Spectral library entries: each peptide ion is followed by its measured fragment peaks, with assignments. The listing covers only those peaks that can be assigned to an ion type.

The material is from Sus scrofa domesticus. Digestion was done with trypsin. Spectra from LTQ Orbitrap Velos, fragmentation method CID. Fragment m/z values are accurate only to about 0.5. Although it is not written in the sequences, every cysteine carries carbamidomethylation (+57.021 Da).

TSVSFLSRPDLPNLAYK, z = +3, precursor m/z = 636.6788
189.2 15 b2
270.3 14 b3-H2O
310.3 6 y2
375.3 9 b4
494.4 5 y4
504.4 8 b5-H2O
591.4 10 y5-NH3
602.5 7 b11²⁺
608.3 7 y5
694.2 44 y12²⁺
705.6 6 y6
722.6 6 b7
767.8 45 y13²⁺
811.1 76 y14²⁺
818.6 13 y7
860.9 100 y15²⁺
904.2 8 y16²⁺
1030.6 8 y9
Confidence in the match: very high, 99%

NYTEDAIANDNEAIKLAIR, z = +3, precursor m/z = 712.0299
250.2 8 a2
278.0 5 b2
472.4 5 y4
514.3 4 y9²⁺
629.2 17 y11²⁺
664.6 49 y12²⁺
667.0 9 b12-H2O²⁺
677.2 7 b6-NH3
721.2 11 y13²⁺
756.8 9 y14²⁺
807.5 4 b7
814.2 26 y15²⁺
878.8 40 y16²⁺
929.3 100 y17²⁺
Confidence in the match: very high, 99%